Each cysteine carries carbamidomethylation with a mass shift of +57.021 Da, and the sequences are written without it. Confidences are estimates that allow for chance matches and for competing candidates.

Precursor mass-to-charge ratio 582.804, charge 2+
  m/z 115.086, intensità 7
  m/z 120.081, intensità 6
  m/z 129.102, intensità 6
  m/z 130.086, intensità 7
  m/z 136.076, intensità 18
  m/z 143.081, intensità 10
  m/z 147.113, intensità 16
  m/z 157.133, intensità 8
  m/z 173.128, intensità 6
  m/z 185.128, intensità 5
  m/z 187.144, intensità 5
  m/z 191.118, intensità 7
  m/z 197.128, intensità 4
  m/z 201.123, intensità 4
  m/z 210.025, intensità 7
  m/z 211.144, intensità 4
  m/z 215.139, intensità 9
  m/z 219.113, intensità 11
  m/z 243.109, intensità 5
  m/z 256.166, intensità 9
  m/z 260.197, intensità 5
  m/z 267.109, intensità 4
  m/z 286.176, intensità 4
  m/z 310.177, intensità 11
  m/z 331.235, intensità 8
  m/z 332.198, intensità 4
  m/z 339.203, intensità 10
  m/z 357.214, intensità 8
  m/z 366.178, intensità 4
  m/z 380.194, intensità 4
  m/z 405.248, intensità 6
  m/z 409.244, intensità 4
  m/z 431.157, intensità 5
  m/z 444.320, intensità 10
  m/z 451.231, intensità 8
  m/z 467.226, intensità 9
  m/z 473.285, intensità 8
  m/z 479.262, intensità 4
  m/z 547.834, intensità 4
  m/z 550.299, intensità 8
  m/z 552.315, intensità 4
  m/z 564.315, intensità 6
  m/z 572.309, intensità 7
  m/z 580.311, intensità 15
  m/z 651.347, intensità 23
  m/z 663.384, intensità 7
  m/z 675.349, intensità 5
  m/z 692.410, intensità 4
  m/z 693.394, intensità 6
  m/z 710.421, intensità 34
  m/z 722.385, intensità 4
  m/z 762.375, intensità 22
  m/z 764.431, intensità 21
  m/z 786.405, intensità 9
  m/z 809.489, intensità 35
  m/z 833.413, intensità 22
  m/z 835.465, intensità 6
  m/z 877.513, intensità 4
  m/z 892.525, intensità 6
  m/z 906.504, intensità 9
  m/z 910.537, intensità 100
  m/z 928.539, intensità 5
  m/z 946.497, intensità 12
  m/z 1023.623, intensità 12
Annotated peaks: 473.285 -> y(4); 675.349 -> y(6) +SD; 762.375 -> y(7) +S; 833.413 -> y(8) +A; 946.497 -> y(9) +L; 219.113 -> b(2) +FA; 332.198 -> b(3) +L; 191.118 -> a(2); 120.081 -> Imm-F
Proposed sequence: FALASSDGQLR
Assignment confidence: strong
Explained intensity: 15%; Backbone bonds with an ion: 5 of 10; Protein match: WD repeat-containing protein 43 (Wdr43, Q6ZQL4); Protein positions: 29-39; Organism: Mus musculus; Neutral mass: 1163.593 Da; Residues the ladder does not order: F1-A2, S6-D7, G8-R11

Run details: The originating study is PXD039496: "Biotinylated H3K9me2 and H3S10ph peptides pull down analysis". The sample is from Mus musculus. Proteins were cut into peptides with trypsin. Acquisition instrument: Orbitrap Fusion Lumos. Processing: isotope clusters collapsed and converted to charge 1; other peaks left as measured.